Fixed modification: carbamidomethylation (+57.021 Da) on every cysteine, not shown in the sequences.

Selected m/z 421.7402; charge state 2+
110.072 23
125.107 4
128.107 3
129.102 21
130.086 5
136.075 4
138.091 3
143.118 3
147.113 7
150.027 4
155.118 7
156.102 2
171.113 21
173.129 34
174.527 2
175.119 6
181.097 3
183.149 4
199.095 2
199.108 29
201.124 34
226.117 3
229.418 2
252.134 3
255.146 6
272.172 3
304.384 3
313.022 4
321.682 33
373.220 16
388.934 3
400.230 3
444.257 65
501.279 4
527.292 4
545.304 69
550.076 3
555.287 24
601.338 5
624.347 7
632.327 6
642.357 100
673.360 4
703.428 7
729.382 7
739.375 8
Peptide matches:
  LSPTATPR (99%)
PTMs: none | Mass error: +0.1 ppm | Intensity explained: 70% | From protein: NFATC2-interacting protein (NFATC2IP, Q8NCF5) | Protein positions: 313-320 | Order taken from the database: L1-S2
Peak labels: 171.113 internal PT-CO | 173.129 a2+ | 175.119 y1+ | 181.097 internal PT-H2O | 199.108 internal PT | 201.124 b2+ | 255.146 y2-NH3+ | 272.172 y2+ | 321.682 y6++ | 373.220 y3+ | 444.257 y4+ | 527.292 y5-H2O+ | 545.304 y5+ | 624.347 y6-H2O+ | 642.357 y6+

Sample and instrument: Organism(s): Homo sapiens. Which fragmentation method? HCD.